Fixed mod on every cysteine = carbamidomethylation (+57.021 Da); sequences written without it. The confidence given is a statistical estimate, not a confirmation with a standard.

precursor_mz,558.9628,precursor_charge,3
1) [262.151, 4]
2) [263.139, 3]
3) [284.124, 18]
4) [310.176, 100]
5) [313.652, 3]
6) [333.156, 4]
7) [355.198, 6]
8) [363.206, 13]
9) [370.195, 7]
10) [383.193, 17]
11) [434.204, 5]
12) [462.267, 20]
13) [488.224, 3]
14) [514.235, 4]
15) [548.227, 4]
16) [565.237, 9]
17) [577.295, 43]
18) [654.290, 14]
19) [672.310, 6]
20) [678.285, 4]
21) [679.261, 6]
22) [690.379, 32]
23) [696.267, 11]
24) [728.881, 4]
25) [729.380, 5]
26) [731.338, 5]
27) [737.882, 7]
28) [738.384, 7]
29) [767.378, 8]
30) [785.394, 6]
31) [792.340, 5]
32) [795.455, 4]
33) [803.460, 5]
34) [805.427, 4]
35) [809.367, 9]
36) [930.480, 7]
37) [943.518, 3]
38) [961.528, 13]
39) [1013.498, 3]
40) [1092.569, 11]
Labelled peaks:
262.151: y2 +SR
462.267: y4 +VT
577.295: y5 +D
690.379: y6 +L
803.460: y7 +L
961.528: y9 +GT
1092.569: y10 +M
737.882: y14(2+)
355.198: b4
943.518: y9-H2O
728.881: y14-H2O(2+)
284.124: int PGE
383.193: int VPGE
514.235: int PGEVM
729.380: y14-H2O(2+) M+1
738.384: y14(2+) M+1
Ranked matches:
- TVPGEVMGTLLDVTSR, secure
Elemental formula: C71H123N19O25S | Monoisotopic mass: 1673.8658 Da | Share of listed intensity explained: 45% | Bonds covered: 9 of 15 | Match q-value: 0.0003 | Measured neutral mass: 1673.867 Da

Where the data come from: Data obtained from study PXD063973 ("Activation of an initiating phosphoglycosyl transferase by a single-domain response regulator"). The sample analysed here came from Myxococcus xanthus DK 1622. Conditions of this sample: strain: DK1622 background; material: cells. Proteolysis: trypsin. Spectra were recorded on Orbitrap Exploris 480 using HCD fragmentation.